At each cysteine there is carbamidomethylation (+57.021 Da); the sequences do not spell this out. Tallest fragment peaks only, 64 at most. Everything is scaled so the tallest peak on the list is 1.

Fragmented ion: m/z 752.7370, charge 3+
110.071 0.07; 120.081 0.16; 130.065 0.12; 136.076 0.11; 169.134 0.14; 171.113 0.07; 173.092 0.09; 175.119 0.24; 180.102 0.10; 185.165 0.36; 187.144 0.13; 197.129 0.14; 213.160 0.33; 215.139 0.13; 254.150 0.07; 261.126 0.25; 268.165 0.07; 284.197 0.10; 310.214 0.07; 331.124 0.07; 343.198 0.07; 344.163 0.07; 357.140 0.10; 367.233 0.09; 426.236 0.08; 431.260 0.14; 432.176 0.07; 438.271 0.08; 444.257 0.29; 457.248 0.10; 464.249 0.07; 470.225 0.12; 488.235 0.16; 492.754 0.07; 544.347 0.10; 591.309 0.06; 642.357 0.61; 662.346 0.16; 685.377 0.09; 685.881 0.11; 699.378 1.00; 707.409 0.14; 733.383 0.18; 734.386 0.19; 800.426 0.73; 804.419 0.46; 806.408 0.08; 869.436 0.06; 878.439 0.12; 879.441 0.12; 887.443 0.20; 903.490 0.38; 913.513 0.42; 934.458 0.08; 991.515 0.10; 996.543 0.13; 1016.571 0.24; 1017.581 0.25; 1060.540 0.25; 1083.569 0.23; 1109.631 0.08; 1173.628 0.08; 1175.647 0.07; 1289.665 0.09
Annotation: 169.134 is internal PV-CO, 171.113 is internal VA, 173.092 is internal AT, 175.119 is y(1), 185.165 is a(2), 197.129 is internal PV, 213.160 is b(2), 261.126 is internal IM(ox), 284.197 is b(3), 310.214 is internal PVI, 331.124 is internal SGAD, 343.198 is internal VATA, 367.233 is b(4)-H2O, 438.271 is b(5)-H2O, 444.257 is y(4), 457.248 is internal PVIM(ox), 642.357 is y(6), 685.377 is y(13)(2+), 685.881 is y(13)(2+) iso1, 699.378 is y(7), 734.386 is y(14)-NH3(2+), 800.426 is y(8), 869.436 is b(10)-H2O, 887.443 is b(10), 913.513 is y(9), 996.543 is y(10)-CH4SO, 1060.540 is y(10), 1083.569 is b(12), 1109.631 is y(11)-CH4SO, 1173.628 is y(11)
Peptide call: IVATATSGADPVIM(ox)LTGPTPATR, 99%
Mods: oxidation on M14
Error: +2.7 ppm
Matched intensity: 60%
Backbone bonds with an ion: 11 of 22
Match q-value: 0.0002
Protein match: Putative acyltransferase Rv0859 (fadA, O53871)
Location: 286-308
Neutral mass: 2255.189 Da
Order not shown by the fragments: I1-V2, T4-D10, P11-V12, P18-T19, P20-T22
Further peaks fit a co-eluting peptide: ITDSALVAAATLSDR (2+), giving 215.139 is b(2), 488.235 is b(5), 591.309 is y(5), 662.346 is y(6), 733.383 is y(7), 804.419 is y(8), 903.490 is y(9), 1016.571 is y(10), 1289.665 is y(13)

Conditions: Organisms in this study: Homo sapiens and Mycobacterium tuberculosis H37Rv. Experimental condition: material: exhaled breath condensate; extract: total protein, trypsin digest. The protease used was trypsin. Acquisition instrument: Q Exactive HF-X.